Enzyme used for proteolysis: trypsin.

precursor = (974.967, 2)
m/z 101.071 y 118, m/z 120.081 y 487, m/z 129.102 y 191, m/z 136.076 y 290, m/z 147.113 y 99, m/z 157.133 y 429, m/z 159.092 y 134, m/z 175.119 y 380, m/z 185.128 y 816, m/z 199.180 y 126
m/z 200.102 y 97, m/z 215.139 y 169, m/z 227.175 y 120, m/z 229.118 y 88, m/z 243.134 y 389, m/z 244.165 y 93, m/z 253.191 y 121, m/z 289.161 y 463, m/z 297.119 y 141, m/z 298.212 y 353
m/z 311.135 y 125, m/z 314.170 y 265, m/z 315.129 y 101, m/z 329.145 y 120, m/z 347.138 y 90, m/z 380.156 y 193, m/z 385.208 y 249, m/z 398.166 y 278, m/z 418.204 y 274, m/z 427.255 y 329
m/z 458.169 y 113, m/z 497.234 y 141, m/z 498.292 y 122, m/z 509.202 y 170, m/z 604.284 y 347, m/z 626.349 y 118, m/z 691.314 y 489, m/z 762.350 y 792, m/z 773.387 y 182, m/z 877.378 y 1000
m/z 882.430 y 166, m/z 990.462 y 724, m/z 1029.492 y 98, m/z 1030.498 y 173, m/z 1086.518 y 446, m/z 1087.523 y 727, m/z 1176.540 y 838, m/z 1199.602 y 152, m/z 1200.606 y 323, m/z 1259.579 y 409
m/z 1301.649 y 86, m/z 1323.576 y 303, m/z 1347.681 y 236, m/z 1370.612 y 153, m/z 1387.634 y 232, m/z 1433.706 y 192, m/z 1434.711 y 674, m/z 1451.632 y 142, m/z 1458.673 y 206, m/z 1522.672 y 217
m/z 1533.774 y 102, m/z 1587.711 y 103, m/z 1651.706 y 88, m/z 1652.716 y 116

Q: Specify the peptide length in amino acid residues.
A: The peptide is 16 residues long.

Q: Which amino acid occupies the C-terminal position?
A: Arginine (R)

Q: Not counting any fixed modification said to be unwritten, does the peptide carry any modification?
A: Yes - oxidation on M7.

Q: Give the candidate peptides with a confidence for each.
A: AIIEAQM[Oxidation]WLDASWENR [high, 99%]

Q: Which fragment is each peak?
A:
101.071: immonium Q
157.133: a2
159.092: immonium W
175.119: y1
185.128: b2
199.180: int(II-CO)
200.102: int(AQ)
215.139: int(IE-CO)
227.175: int(II)
229.118: int(LD)
243.134: int(IE)
289.161: y2
298.212: b3
311.135: int(EAQ-H2O)
314.170: int(IEA)
329.145: int(EAQ)
347.138: int(AQM[Oxidation])
418.204: y3
427.255: b4
498.292: b5
604.284: y4
626.349: b6
691.314: y5
762.350: y6
773.387: b7
877.378: y7
990.462: y8
1176.540: y9
1259.579: y10-CH4SO
1323.576: y10
1387.634: y11-CH4SO
1451.632: y11
1458.673: y12-CH4SO
1522.672: y12
1587.711: y13-CH4SO
1651.706: y13
1652.716: y13 13C

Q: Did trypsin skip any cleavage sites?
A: No missed sites.